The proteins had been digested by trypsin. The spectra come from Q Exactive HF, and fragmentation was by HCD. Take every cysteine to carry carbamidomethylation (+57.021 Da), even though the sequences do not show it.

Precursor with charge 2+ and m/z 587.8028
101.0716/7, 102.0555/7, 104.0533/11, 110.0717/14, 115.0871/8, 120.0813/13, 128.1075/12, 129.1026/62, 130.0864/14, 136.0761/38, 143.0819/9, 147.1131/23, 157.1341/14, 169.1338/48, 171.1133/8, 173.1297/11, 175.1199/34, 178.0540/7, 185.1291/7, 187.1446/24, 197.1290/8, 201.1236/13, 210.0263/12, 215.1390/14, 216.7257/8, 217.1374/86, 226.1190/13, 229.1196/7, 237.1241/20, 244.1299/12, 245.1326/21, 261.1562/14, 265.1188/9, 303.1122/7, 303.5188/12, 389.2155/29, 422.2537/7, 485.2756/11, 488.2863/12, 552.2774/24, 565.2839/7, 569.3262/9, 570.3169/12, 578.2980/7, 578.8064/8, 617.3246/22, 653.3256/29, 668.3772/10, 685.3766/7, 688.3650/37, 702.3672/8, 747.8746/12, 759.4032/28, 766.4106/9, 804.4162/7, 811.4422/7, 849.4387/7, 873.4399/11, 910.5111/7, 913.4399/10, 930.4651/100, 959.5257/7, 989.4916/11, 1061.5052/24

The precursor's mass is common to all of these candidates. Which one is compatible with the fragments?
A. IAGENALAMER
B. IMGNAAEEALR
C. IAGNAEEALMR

B: IMGNAAEEALR. Number of matched b and y ions: 4 for A, 9 for B and 3 for C.

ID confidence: 0.99
Annotation: Imm-E 102.0555 | Imm-M 104.0533 | y1 175.1199 | a2 217.1374 | b2 245.1326 | int MGN 303.1122 | y4 488.2863 | y5 617.3246 | y6 688.3650 | y7 759.4032 | y8 873.4399 | y9-NH3 913.4399 | y9 930.4651 | y10 1061.5052